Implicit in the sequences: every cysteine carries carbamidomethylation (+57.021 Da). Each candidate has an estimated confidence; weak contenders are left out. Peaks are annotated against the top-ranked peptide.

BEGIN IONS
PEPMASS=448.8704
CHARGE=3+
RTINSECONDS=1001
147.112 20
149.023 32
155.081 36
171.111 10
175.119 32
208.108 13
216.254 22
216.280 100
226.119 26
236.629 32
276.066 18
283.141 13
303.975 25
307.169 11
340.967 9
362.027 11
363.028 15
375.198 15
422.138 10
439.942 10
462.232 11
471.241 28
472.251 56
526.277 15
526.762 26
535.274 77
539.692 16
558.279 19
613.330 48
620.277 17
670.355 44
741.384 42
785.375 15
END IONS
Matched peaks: {"y1": 175.12, "y4(2+)": 236.63, "b2": 276.07, "y3": 375.20, "y8-H2O(2+)": 462.23, "y8(2+)": 471.24, "y4": 472.25, "y9-H2O(2+)": 526.28, "y9-NH3(2+)": 526.76, "y9(2+)": 535.27, "y7": 785.38}
Shortlist:
1. DCQRPESPAER: 99%
Modifications: only the fixed ones | Monoisotopic mass: 1343.5888 Da | Intensity explained: 37% | Backbone bonds with an ion: 6 of 10 | From protein: Latent-transforming growth factor beta-binding protein 3 (LTBP3, A0AAA9SMP2) | Organism: Bos taurus

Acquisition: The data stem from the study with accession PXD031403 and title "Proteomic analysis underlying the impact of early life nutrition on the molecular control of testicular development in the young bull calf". In terms of species, the sample is from Bos taurus. Experimental condition: material: testes parenchyma. Peptides were produced with trypsin as the protease. Fragmentation by HCD; spectra measured on Q Exactive.